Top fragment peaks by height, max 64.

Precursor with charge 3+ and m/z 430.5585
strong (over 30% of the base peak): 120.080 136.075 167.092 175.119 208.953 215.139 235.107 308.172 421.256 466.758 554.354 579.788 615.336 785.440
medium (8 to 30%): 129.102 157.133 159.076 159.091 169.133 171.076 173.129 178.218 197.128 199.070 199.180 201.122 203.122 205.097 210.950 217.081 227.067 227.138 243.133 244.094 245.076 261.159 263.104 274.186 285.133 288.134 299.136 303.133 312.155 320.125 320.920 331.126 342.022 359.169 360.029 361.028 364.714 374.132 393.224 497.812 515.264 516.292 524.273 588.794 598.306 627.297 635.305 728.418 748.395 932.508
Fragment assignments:
  175.119 y1 +R
  274.186 y2 +V
  421.256 y3 +F
  615.336 y4 +H(+57.02)
  308.172 y4++
  728.418 y5 +L
  364.714 y5++
  785.440 y6 +G
  393.224 y6++
  932.508 y7 +F
  466.758 y7++
  524.273 y8++ +D
  588.794 y9++ +E
  243.133 b2 +IE
  598.306 y4-NH3
  515.264 y8-H2O++
  579.788 y9-H2O++
  215.139 a2
  205.097 internal FG
  217.081 internal ED-CO
  227.067 internal ED-H2O
  235.107 internal DF-CO
  245.076 internal ED
  263.104 internal DF
  320.125 internal DFG
  120.080 imm(F)
Best hit: IEDFGLH(+57.02)FVR, probability 0.90
Elemental formula: C60H88N16O16
Calculated monoisotopic mass: 1288.6564 Da
Intensity explained: 59%
Cleavages seen: 9 of 9
Precursor neutral mass: 1288.654 Da
Order taken from the database: none

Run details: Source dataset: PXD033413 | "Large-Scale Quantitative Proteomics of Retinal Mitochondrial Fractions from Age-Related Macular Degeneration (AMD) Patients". The analysed material came from Homo sapiens. Recorded for this sample: material: retinal pigment epithelium, organelle-enriched fraction; clinical group: early AMD (Minnesota Grading System stage 2). The enzyme used for digestion was trypsin. The instrument in this experiment was Orbitrap Fusion Lumos.